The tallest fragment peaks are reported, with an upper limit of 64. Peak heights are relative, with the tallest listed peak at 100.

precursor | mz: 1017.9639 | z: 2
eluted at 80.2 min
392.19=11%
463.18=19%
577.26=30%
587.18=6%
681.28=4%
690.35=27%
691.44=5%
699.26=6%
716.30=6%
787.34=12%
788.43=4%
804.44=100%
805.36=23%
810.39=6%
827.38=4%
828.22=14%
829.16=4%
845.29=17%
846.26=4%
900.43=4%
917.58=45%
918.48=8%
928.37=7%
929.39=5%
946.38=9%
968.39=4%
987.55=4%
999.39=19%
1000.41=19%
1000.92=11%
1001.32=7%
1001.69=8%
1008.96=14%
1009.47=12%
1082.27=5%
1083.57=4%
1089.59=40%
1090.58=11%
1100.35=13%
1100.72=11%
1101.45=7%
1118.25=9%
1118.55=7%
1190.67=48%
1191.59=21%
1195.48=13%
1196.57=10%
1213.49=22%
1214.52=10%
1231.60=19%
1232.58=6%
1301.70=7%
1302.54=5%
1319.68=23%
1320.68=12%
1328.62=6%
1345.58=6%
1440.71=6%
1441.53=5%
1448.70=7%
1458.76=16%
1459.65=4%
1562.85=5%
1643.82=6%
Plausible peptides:
- LDEDNEETATLNLNAMNK (prob. 0.99)
Mods: none; Chemical formula: C82H135N23O35S; Calculated monoisotopic mass: 2033.9212 Da; Intensity explained: 84%; Protein: fructose-bisphosphate aldolase (AB1Y20_017193, A0AB34IAX9); Location: 291-308; Measured neutral mass: 2033.913 Da
Fragment ions:
y3 392.19
y4 463.18
y5 577.26
y6 690.35
y7 804.44
y8 917.58
y10 1089.59
y11 1190.67
y12 1319.68
y13 1448.70
y14 1562.85
b5 587.18
b6 716.30
b7 845.29
b8 946.38
b10 1118.55
b11 1231.60
b12 1345.58
b13 1458.76
b15 1643.82
y7-NH3 787.34
y8-NH3 900.43
y12-H2O 1301.70
b6-NH3 699.26
b7-H2O 827.38
b7-NH3 828.22
b8-H2O 928.37
b9-H2O 999.39
b9-NH3 1000.41
b10-H2O 1100.35
b11-H2O 1213.49
b12-NH3 1328.62
b13-H2O 1440.71
prec-H2O^2+ 1008.96
y6 isotope 691.44
y7-NH3 isotope 788.43
y7 isotope 805.36
b7-NH3 isotope 829.16
b7 isotope 846.26
y10 isotope 1090.58
y11 isotope 1191.59
b11 isotope 1232.58
y12-H2O isotope 1302.54
y12 isotope 1320.68
b13-H2O isotope 1441.53
b13 isotope 1459.65

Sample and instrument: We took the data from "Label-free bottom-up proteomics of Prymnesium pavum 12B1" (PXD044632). This sample is of Prymnesium parvum origin. Recorded for this sample: strain: 12B1; material: lyophilized cell pellet; extract: tryptic peptides (urea/SDS lysate). Enzyme used for proteolysis: trypsin. How were the spectra acquired? On Orbitrap Fusion, using CID. Expect fragment mass errors of up to 0.5 m/z.